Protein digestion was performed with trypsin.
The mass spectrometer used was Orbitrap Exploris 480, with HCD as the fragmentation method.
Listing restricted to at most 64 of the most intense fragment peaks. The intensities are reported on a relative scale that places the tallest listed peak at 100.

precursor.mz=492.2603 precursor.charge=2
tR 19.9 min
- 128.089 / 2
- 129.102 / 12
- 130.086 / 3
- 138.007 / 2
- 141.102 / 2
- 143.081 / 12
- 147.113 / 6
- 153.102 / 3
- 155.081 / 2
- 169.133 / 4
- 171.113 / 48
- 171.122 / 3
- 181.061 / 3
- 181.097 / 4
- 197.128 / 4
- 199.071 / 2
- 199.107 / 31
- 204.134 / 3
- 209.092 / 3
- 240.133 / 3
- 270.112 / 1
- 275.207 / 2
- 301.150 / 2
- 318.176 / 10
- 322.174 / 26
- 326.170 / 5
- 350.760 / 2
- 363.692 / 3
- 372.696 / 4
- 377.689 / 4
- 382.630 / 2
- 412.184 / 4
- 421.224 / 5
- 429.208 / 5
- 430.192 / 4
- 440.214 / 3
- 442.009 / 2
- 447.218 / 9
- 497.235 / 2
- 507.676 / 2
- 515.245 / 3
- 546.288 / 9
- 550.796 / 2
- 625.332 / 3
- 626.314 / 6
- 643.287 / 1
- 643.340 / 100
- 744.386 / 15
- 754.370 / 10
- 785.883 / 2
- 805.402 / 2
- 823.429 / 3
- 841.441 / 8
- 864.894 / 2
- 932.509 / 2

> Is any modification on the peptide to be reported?
No modifications to list.

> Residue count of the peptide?
Number of residues: 10.

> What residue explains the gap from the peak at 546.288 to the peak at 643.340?
The spacing comes out at 97.052. That corresponds to proline (P), residue mass 97.053.

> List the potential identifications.
AAPTPVENGK, 99%

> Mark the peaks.
643.340: y6 | 171.113: internal PT-CO | 199.107: internal PT | 322.174: y6^2 | 744.386: y7 | 129.102: y1-H2O | 143.081: b2 | 318.176: y3 | 447.218: y4 | 546.288: y5 | 841.441: y8 | 626.314: y6-NH3 | 147.113: y1 | 421.224: y8^2 | 429.208: y4-H2O | 326.170: internal PVE | 197.128: internal PV | 430.192: y4-NH3 | 372.696: y7^2 | 181.097: internal PT-H2O | 169.133: internal PV-CO | 440.214: internal PVEN | 204.134: y2 | 130.086: y1-NH3 | 625.332: y6-H2O | 363.692: y7-H2O^2 | 823.429: y8-H2O | 240.133: b3 | 497.235: internal PVENG | 301.150: y3-NH3

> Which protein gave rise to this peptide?
Nucleolar protein 56 (AXG93_2415s1090, A0A176VUP9), residues 546 to 555.

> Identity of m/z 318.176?
What appears at m/z 318.176 is y3, namely the last 3 residues (NGK), charge 1+.

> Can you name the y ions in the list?
y1, y2, y3, y4, y5, y6, y7 and y8.

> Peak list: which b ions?
b2 and b3.